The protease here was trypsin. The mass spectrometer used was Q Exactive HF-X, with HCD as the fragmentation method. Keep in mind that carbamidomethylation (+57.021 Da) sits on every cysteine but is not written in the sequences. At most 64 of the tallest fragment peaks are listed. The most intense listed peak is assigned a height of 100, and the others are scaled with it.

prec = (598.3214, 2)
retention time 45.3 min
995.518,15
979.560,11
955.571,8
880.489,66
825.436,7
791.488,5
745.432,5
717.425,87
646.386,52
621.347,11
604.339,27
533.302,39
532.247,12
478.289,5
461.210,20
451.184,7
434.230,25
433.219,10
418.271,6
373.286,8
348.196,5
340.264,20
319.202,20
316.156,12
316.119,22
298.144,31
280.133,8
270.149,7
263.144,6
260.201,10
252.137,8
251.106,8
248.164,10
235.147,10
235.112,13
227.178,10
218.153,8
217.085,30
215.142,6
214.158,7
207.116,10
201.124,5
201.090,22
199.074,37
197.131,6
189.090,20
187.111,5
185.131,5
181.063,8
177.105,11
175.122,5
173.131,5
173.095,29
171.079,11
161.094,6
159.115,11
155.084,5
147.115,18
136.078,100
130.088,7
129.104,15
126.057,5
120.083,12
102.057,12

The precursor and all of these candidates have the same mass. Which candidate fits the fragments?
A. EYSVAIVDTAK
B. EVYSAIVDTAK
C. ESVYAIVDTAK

Answer C: ESVYAIVDTAK. b and y ions matched to peaks: 7 for A, 7 for B and 11 for C.

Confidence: firm
Marked peaks: imm(Y) 136.078 | y7 717.425 | y8 880.489 | y6 646.386 | y5 533.302 | b2-H2O 199.074 | b3-H2O 298.144 | b2 217.085 | int. TA 173.095 | y4 434.230 | y3 319.202 | a2 189.090 | b4-H2O 461.210 | y1 147.115 | y1-H2O 129.104 | int. YA 235.112 | a1 102.057 | b5-H2O 532.247 | b3 316.156 | int. SV-CO 159.115 | y9 979.560 | int. VY-CO 235.147 | int. YA-CO 207.116 | y2 218.153 | y1-NH3 130.088 | int. VY 263.144 | int. TA-H2O 155.084 | int. SV 187.111 | y2-NH3 201.124 | int. AI 185.131 | int. YAI 348.196